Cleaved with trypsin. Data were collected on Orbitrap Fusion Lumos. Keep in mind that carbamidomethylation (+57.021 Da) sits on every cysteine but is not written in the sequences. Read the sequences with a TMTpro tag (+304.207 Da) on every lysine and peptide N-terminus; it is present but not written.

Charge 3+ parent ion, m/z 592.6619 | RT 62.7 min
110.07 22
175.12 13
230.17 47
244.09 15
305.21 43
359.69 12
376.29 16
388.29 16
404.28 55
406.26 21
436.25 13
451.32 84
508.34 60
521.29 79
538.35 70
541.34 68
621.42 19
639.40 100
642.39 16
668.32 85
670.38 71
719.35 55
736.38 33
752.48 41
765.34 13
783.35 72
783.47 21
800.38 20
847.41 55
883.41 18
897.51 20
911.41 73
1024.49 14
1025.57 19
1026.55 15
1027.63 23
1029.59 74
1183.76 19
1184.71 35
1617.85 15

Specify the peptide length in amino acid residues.
10 amino acid residues.

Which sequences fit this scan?
TDM(+15.99)DQIITSK (secure)

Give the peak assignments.
mz,ion
244.09,internal DQ
305.21,cleaved tag
406.26,b1
451.32,y1
521.29,b2
538.35,y2
639.40,y3
668.32,b3
719.35,b4-CH4SO
752.48,y4
765.34,b4-H2O
783.35,b4
847.41,b5-CH4SO
883.41,a5
911.41,b5
1024.49,b6
Apparently also in the isolation window: VHELNEEIGK, 3+, precursor 592.68. Ions: y2 508.34, b2 541.34, y3 621.42, b3 670.38, b4 783.47, b5 897.51, b6 1026.55